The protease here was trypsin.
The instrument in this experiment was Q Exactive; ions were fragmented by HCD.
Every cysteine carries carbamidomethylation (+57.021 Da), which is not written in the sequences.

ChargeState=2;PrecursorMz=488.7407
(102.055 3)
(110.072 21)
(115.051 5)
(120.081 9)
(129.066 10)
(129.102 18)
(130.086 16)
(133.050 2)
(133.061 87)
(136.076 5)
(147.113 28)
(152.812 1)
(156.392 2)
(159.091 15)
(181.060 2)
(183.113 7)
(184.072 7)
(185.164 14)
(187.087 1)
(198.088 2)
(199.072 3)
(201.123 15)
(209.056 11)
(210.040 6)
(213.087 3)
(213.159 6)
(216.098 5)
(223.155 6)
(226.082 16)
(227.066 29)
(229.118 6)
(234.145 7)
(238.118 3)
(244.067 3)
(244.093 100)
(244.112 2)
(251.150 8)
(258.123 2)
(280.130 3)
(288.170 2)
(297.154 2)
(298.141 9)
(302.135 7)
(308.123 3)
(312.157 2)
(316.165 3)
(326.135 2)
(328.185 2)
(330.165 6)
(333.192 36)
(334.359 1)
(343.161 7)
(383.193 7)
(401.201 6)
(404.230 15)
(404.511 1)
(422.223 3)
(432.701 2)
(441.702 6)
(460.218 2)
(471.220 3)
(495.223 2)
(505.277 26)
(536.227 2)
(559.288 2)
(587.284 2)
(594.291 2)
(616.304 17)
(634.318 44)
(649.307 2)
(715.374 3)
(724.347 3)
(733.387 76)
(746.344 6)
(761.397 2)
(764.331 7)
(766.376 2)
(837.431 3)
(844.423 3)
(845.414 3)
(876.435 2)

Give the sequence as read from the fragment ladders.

The 2+ precursor at m/z 488.7407 corresponds to a neutral mass of 975.467 Da.

Take water plus a proton (19.018) as the start and read the y series from the C-terminus:
y1 147.113: +128.095 = K
y2 333.192: +186.079 = W
y3 404.230: +71.038 = A
y4 505.277: +101.047 = T
y5 634.318: +129.041 = E
y6 733.387: +99.069 = V
From the final y ion to the whole peptide (MH+): 243.09 = a gap (could be D + Q, or E + N, or G + W, in either order)

b ladder (N-terminus first), start = proton (1.007):
b2 244.093: +243.086 = a gap (could be D + Q, or E + N, or G + W, in either order)
b3 343.161: +99.068 = V

What the steps support is <gap 243.086>VETAWK; they leave the rest open.

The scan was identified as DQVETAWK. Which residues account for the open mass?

DQ accounts for the 243.086 gap (calc. 243.086).
The whole peptide comes to 975.466 Da, against 975.467 measured.

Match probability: 0.99
Fragment assignments: 102.055: E immonium | 129.102: y1-H2O | 130.086: y1-NH3 | 147.113: y1 | 159.091: W immonium | 201.123: int(VE-CO) | 216.098: a2 | 226.082: b2-H2O | 227.066: b2-NH3 | 229.118: int(VE) | 244.093: b2 | 258.123: int(AW) | 302.135: int(ETA) | 312.157: int(VET-H2O) | 316.165: y2-NH3 | 326.135: b3-NH3 | 330.165: int(VET) | 333.192: y2 | 343.161: b3 | 401.201: int(VETA) | 404.230: y3 | 422.223: y7-H2O²⁺ | 505.277: y4 | 616.304: y5-H2O | 634.318: y5 | 715.374: y6-H2O | 733.387: y6 | 844.423: y7-NH3
Further peaks fit a co-eluting peptide: HLEDVFSK, 2+, precursor 487.75. Ions: 234.145: y2 | 251.150: b2 | 495.223: b4 | 594.291: b5 | 724.347: y6 | 837.431: y7